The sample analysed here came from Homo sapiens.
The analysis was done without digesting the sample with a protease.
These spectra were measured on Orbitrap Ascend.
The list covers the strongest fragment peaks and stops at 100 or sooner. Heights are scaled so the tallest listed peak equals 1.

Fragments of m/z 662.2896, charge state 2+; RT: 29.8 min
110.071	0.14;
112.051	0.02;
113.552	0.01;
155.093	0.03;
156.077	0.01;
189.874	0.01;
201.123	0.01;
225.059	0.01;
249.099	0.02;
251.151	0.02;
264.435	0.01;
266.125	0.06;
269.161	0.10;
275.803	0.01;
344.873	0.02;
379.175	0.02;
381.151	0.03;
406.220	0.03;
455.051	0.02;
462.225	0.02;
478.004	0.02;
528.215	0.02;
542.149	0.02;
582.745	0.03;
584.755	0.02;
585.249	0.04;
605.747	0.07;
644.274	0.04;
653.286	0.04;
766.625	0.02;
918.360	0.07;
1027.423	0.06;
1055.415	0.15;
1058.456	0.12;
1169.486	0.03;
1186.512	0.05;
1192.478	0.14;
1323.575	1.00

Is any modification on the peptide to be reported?
No, none.

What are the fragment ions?
y2: 269.161
y3: 406.220
y9: 1058.456
y10: 1186.512
b2: 266.125
b3: 381.151
b8: 918.360
b9: 1055.415
b9++: 528.215
b10: 1192.478
y2-H2O: 251.151
y10-NH3: 1169.486
y10-H2O++: 584.755
y10-NH3++: 585.249
b2-NH3: 249.099
a9: 1027.423
p-H2O++: 653.286
p: 1323.575
imm H: 110.071

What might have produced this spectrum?
HQDESSSFHHL [99%]

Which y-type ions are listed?
y2, y3, y9 and y10.